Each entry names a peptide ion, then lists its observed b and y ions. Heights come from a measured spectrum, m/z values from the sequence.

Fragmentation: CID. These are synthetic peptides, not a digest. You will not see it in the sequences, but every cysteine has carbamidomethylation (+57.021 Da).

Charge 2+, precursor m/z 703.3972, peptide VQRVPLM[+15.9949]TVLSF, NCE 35
228.134 11 (b2), 253.118 100 (y2), 347.224 1 (b6++), 366.202 100 (y3), 384.235 73 (b3), 465.271 13 (y4), 471.266 73 (b8++), 483.304 284 (b4),
520.800 338 (b9++), 566.318 53 (y5), 577.342 813 (b10++), 580.357 13 (b5), 620.858 999 (b11++), 653.863 14 (y11++), 693.441 59 (b6), 713.354 11 (y6),
826.438 7 (y7), 840.476 91 (b7), 923.491 271 (y8), 941.524 53 (b8), 1022.559 61 (y9), 1040.592 402 (b9), 1153.676 225 (b10), 1178.660 36 (y10),
1240.708 8 (b11)

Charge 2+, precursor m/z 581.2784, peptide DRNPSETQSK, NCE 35
234.145 148 (y2), 272.135 103 (b2), 340.167 41 (y6++), 463.251 104 (y4), 523.765 999 (y9++), 570.263 344 (b5), 699.306 231 (b6), 776.378 163 (y7),
800.353 81 (b7), 890.421 35 (y8), 928.412 157 (b8), 1015.444 192 (b9)

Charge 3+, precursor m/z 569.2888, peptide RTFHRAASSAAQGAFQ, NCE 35
203.116 1 (b3++), 258.156 7 (b2), 294.145 101 (y2), 365.182 3 (y3), 385.214 7 (b6++), 405.224 8 (b3), 420.733 8 (b7++), 422.203 22 (y4),
464.249 6 (b8++), 507.765 13 (b9++), 543.284 44 (b10++), 550.262 47 (y5), 578.802 50 (b11++), 621.299 13 (y6), 642.831 138 (b12++), 651.321 8 (y13++),
671.342 78 (b13++), 698.385 8 (b5), 706.861 454 (b14++), 724.855 5 (y14++), 769.422 1 (b6), 775.379 40 (y15++), 779.368 46 (y8), 780.395 999 (b15++),
840.459 2 (b7), 866.400 2 (y9), 927.491 2 (b8), 937.437 3 (y10), 1008.474 3 (y11)

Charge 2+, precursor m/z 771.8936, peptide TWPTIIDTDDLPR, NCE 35
272.172 24 (y2), 288.134 75 (b2), 385.187 27 (b3), 385.256 27 (y3), 416.196 1 (y7++), 472.738 20 (y8++), 486.235 5 (b4), 500.283 15 (y4),
529.280 2 (y9++), 579.804 5 (y10++), 599.319 40 (b5), 615.310 16 (y5), 628.330 999 (y11++), 712.403 36 (b6), 716.357 26 (y6), 721.370 14 (y12++),
827.430 5 (b7), 831.384 91 (y7), 928.477 41 (b8), 944.468 165 (y8), 1043.504 75 (b9), 1057.552 29 (y9), 1158.531 30 (b10), 1158.600 30 (y10),
1255.653 246 (y11), 1271.615 20 (b11), 1368.668 8 (b12)